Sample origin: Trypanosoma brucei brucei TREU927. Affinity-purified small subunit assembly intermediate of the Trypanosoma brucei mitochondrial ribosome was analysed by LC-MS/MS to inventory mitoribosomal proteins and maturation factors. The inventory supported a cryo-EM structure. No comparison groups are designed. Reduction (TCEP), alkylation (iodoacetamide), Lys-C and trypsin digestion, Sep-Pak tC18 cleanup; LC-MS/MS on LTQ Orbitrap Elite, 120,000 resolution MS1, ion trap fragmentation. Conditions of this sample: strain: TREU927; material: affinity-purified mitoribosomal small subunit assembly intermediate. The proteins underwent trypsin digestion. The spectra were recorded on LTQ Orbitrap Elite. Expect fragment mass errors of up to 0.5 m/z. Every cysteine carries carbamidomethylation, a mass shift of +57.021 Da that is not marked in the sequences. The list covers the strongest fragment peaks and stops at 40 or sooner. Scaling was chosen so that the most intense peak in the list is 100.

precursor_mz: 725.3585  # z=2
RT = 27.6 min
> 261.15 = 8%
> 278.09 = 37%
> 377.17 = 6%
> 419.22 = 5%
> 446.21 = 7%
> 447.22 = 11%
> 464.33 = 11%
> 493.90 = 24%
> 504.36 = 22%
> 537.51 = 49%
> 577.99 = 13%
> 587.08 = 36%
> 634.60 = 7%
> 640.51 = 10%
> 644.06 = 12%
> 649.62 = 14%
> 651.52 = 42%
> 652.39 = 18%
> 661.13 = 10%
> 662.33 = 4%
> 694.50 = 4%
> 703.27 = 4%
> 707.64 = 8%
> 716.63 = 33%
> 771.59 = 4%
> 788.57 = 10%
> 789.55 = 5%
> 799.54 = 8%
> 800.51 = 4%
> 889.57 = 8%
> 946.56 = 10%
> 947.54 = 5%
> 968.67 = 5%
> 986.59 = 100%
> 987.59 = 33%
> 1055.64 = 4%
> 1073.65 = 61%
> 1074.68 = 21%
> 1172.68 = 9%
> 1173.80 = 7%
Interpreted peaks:
* 504.36 = y4
* 651.52 = y5 +F
* 788.57 = y6 +H
* 889.57 = y7 +T
* 986.59 = y8 +P
* 493.90 = y8++
* 1073.65 = y9 +S
* 537.51 = y9++
* 1172.68 = y10 +V
* 587.08 = y10++
* 644.06 = y11++ +N
* 278.09 = b2 +YN
* 377.17 = b3 +V
* 464.33 = b4 +S
* 799.54 = b7 +PTH
* 946.56 = b8 +F
* 968.67 = y8-H2O
* 1055.64 = y9-H2O
* 577.99 = y10-H2O++
* 261.15 = b2-NH3
* 446.21 = b4-H2O
* 447.22 = b4-NH3
* 716.63 = precursor-H2O++
* 652.39 = y5 iso1
* 789.55 = y6 iso1
* 800.51 = b7 iso1
* 947.54 = b8 iso1
* 987.59 = y8 iso1
* 1074.68 = y9 iso1
* 1173.80 = y10 iso1
Candidate: YNVSPTHFSLRE
Certainty: 99%
Calculated monoisotopic mass: 1448.7048 Da; Precursor error: -1.6 ppm; Backbone bonds with an ion: 8 of 11; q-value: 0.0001; Source protein: Uncharacterized protein (Tb10.61.3155, Q388M2); Position in protein: 102-113; Organism: Trypanosoma brucei